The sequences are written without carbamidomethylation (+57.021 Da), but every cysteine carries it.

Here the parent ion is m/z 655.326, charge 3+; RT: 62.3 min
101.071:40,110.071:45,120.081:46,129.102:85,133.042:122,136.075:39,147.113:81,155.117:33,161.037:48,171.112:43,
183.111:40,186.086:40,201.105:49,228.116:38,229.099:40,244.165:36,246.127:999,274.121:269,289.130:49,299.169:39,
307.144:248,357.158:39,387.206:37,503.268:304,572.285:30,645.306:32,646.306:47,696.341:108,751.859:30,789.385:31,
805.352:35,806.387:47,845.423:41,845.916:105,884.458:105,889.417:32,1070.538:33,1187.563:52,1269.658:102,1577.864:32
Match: CILGQPSHWNGPLPVCK as its M+1 isotope
How sure: highly likely, 90%
Also possible: nothing close
Molecular formula: C87H135N25O23S2; Calculated mass: 1961.9604 Da; Explained intensity: 76%; Bonds covered: 8 of 16; From protein: Seizure 6-like protein (SEZ6L, Q9BYH1); Position in protein: 915-931; Organism: Homo sapiens
Peaks accounted for: {"imm. Q": 101.071, "imm. H": 110.071, "y1-H2O": 129.102, "a1": 133.042, "y1": 147.113, "internal LG": 171.112, "internal GQ": 186.086, "a2": 246.127, "b2": 274.121, "y2-H2O": 289.130, "internal LGQ": 299.169, "y2": 307.144, "internal PVC": 357.158, "b3": 387.206, "y4": 503.268, "b5": 572.285, "y12++": 696.341, "y13-NH3++": 751.859, "y15++": 845.423, "y8": 884.458, "y9": 1070.538}

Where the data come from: Species of origin: Homo sapiens. Experimental condition: material: cerebrospinal fluid; method: label-free nanoLC-MS/MS, Q Exactive DDA Top12. Acquired with HCD fragmentation.